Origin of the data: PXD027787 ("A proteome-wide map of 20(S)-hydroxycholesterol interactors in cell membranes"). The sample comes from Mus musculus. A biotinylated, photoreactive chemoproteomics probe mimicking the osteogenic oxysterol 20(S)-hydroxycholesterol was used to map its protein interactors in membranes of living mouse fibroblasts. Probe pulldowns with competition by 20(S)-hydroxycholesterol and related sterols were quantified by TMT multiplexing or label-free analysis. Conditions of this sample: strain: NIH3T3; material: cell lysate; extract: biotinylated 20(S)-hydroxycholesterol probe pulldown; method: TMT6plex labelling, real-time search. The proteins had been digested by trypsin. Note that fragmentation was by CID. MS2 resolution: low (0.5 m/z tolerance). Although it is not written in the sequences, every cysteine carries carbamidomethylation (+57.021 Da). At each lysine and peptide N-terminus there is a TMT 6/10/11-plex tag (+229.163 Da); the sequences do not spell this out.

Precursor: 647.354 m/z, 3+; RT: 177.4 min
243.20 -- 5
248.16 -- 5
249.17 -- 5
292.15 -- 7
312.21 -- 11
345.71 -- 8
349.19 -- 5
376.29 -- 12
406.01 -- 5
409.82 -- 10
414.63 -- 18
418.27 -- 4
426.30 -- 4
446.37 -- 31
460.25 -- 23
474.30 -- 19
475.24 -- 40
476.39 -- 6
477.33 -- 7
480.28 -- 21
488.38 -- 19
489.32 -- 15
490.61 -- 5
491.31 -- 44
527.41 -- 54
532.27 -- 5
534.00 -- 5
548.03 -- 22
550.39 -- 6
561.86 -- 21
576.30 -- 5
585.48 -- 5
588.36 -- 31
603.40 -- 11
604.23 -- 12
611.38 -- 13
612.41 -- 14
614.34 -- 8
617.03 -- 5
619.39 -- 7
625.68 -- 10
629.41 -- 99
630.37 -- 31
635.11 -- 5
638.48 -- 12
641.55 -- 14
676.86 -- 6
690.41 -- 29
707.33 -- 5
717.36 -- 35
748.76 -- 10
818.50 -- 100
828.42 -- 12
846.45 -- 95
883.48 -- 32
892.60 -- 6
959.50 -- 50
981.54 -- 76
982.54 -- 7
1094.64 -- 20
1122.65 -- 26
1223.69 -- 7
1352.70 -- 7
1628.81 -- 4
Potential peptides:
- AIIYQYIEEIYHR	99%
Mods: only the fixed ones; Elemental formula: C89[13C]4H139N20[15N]O24; Bonds covered: 10 of 12; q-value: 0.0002
Matched peaks:
312.21 → y2
345.71 → b4++
409.82 → b5++
414.63 → y6-H2O++
475.24 → y3
476.39 → y3 isotope
480.28 → y7++
491.31 → b6++
527.41 → b3
548.03 → b7++
561.86 → y8++
588.36 → y4
603.40 → b8-H2O++
612.41 → b8++
617.03 → y9-H2O++
625.68 → y9++
641.55 → parent-H2O+++
676.86 → b9++
690.41 → b4
707.33 → y10++
717.36 → y5
818.50 → b5
828.42 → y6-H2O
846.45 → y6
883.48 → b12++
959.50 → y7
981.54 → b6
982.54 → b6 isotope
1094.64 → b7
1122.65 → y8
1223.69 → b8
1352.70 → b9
1628.81 → b11